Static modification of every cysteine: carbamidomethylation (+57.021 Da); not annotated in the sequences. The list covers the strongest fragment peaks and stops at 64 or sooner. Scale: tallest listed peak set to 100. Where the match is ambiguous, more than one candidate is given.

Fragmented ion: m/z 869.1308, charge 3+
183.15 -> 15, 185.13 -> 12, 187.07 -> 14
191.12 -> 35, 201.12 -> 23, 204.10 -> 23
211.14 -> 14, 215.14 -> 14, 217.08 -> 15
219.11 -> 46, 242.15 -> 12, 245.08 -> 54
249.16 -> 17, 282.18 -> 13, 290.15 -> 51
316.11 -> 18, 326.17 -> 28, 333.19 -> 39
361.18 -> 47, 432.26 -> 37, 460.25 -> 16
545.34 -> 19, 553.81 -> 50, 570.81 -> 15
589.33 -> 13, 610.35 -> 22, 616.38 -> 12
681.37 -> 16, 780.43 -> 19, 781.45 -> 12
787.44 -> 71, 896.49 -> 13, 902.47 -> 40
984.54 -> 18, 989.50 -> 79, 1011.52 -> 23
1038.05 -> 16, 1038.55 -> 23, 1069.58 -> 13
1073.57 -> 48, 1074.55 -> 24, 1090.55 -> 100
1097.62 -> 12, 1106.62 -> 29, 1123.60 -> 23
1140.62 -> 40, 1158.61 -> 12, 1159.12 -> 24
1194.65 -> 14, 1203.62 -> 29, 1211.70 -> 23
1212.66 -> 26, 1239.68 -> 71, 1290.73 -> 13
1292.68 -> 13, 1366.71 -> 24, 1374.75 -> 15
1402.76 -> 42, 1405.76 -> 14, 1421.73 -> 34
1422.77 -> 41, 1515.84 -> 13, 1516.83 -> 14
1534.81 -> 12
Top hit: AFAAVAGDRPIAVYITSDGNAIVGTR - 99%
Modified residues: none; Chemical formula: C115H185N33O36; Calculated mass: 2604.3660 Da; Mass error: +1.8 ppm; Matched intensity: 65%; Backbone bonds with an ion: 17 of 25; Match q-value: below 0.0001; Taxon: Cupriavidus metallidurans
Fragment matches:
  1090.55 y11
  989.50 y10
  787.44 y8
  1239.68 b13
  290.15 b3
  1073.57 y21++
  361.18 b4
  219.11 b2
  1402.76 b14
  1140.62 b12
  902.47 y9
  333.19 y3
  432.26 y4
  191.12 a2
  1203.62 y12
  1366.71 y13
  1159.12 y23++ M+1
  1211.70 a13
  1038.55 y20++ M+1
  1123.60 b12-NH3
  545.34 y5
  1038.05 y20++
  460.25 b5
  183.15 int(PI-CO)
  570.81 b12++
  1374.75 a14
  211.14 int(PI)
  1516.83 b15 M+1
  215.14 int(IT)
  1069.58 b11
  1515.84 b15
  282.18 int(PIA)
  185.13 int(IA)
  1158.61 y23++
  242.15 int(AAV)
  616.38 y6

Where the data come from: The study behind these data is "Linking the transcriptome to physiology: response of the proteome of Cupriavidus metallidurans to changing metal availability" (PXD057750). Species of origin: Cupriavidus metallidurans CH34. Experimental condition: medium: Tris-buffered mineral salt medium with sodium gluconate. The protein sample was treated with trypsin for digestion. Run on Orbitrap Exploris 480, fragmented with HCD.